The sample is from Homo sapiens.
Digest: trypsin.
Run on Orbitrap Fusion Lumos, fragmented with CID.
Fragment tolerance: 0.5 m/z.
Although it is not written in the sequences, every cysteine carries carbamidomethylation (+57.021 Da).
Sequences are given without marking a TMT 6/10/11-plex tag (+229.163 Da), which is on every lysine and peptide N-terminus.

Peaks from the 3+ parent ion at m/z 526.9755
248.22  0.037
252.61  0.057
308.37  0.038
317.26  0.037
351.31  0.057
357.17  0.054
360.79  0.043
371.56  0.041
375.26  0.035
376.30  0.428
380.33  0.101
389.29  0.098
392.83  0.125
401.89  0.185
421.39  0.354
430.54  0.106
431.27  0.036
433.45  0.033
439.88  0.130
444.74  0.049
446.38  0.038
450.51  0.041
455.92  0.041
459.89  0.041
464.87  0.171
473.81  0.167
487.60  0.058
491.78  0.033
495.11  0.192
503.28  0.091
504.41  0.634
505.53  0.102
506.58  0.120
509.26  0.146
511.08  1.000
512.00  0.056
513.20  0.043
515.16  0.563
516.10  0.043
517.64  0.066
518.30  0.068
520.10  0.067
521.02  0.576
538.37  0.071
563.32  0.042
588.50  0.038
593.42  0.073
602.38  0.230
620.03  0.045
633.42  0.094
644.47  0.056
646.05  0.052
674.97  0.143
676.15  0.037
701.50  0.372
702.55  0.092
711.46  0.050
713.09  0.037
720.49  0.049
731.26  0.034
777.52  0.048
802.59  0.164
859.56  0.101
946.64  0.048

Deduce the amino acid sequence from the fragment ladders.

The precursor's neutral mass is 1577.905 Da, given m/z 526.9755 and charge 3+.

y-ion series, C-terminus onward, starting at 19.018 (water plus a proton):
y1 376.30: +357.28 = K(+229.16)
y2 504.41: +128.11 = Q
y3 633.42: +129.01 = E
y4 720.49: +87.07 = S
y5 777.52: +57.03 = G
Taking the last y ion from MH+ leaves 801.39 = an unread stretch

Beginning at a proton (1.007), read the b ions from the N-terminus:
b1 317.26: +316.25 = S with the terminal +229.16
b? 503.28: +186.02 = a mass that would fit W, or A + D, or E + G, or S + V
b? 701.50: +198.22 = a mass that would fit P + T, or V + V
b? 802.59: +101.09 = T
b? 859.56: +56.97 = G
b? 946.64: +87.08 = S
MH+ minus water minus the last b ion: 614.26 = an unread stretch

What the steps support is S<186.02><198.22>TGSEQK; they leave the rest open.

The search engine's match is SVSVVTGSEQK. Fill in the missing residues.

VS accounts for the 186.02 gap (calc. 186.100).
VV accounts for the 198.22 gap (calc. 198.137).
Whole peptide: calculated 1577.903 Da, measured 1577.905.

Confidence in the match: 99%
Fragment matches: 376.30 (y1), 504.41 (y2), 633.42 (y3), 720.49 (y4), 360.79 (y4++), 777.52 (y5), 389.29 (y5++), 439.88 (y6++), 317.26 (b1), 503.28 (b3), 701.50 (b5), 351.31 (b5++), 802.59 (b6), 401.89 (b6++), 859.56 (b7), 430.54 (b7++), 946.64 (b8), 473.81 (b8++), 538.37 (b9++), 380.33 (y5-H2O++), 392.83 (b6-H2O++), 421.39 (b7-H2O++), 464.87 (b8-H2O++), 602.38 (b4 or b10++), 521.02 (precursor-H2O+++), 505.53 (y2 M+1), 702.55 (b5 M+1)